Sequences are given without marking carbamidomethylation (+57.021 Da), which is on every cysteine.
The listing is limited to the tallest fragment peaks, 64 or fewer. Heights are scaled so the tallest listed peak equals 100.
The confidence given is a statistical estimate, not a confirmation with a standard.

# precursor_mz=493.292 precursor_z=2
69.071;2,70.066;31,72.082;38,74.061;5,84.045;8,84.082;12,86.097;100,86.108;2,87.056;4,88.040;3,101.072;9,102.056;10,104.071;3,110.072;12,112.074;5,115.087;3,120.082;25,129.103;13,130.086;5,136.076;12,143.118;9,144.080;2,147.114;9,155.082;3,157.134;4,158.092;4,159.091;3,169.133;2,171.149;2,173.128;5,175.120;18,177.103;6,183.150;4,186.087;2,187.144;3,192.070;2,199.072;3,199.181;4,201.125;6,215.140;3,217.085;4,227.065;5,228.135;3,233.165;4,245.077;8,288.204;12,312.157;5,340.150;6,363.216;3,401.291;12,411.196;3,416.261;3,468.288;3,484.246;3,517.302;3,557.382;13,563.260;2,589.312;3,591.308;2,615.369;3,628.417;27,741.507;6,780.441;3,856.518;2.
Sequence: EDIAK(+27.99)LLR (fairly high)
Calculated mass: 984.5604 Da | Explained intensity: 46% | Cleavages seen: 7 of 7 | Species: Homo sapiens | Order taken from the database: none
Fragment matches:
69.071;2 = ?,70.066;31 = ?,72.082;38 = ?,74.061;5 = ?,84.045;8 = imm E-H2O,84.082;12 = ?,86.097;100 = imm L/I,86.108;2 = ?,87.056;4 = ?,88.040;3 = imm D,101.072;9 = ?,102.056;10 = a1,104.071;3 = ?,110.072;12 = ?,112.074;5 = ?,115.087;3 = ?,120.082;25 = ?,129.103;13 = ?,130.086;5 = ?,136.076;12 = ?,143.118;9 = ?,144.080;2 = ?,147.114;9 = ?,155.082;3 = ?,157.134;4 = ?,158.092;4 = y1-NH3,159.091;3 = ?,169.133;2 = ?,171.149;2 = ?,173.128;5 = ?,175.120;18 = y1,177.103;6 = ?,183.150;4 = ?,186.087;2 = ?,187.144;3 = ?,192.070;2 = ?,199.072;3 = ?,199.181;4 = ?,201.125;6 = ?,215.140;3 = ?,217.085;4 = a2,227.065;5 = b2-H2O,228.135;3 = internal AK(+27.99),233.165;4 = ?,245.077;8 = b2,288.204;12 = y2,312.157;5 = ?,340.150;6 = b3-H2O,363.216;3 = ?,401.291;12 = y3,411.196;3 = b4-H2O,416.261;3 = ?,468.288;3 = ?,484.246;3 = ?,517.302;3 = ?,557.382;13 = y4,563.260;2 = ?,589.312;3 = ?,591.308;2 = ?,615.369;3 = ?,628.417;27 = y5,741.507;6 = y6,780.441;3 = ?,856.518;2 = y7.

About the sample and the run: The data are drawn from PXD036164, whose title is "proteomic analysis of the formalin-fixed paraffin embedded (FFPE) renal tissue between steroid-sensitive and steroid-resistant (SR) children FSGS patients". The sample was sourced from Homo sapiens. Recorded for this sample: material: kidney biopsy, formalin-fixed paraffin-embedded; clinical group: focal segmental glomerulosclerosis (children). Proteins were cut into peptides with trypsin. Recorded with HCD fragmentation (instrument: Q Exactive HF).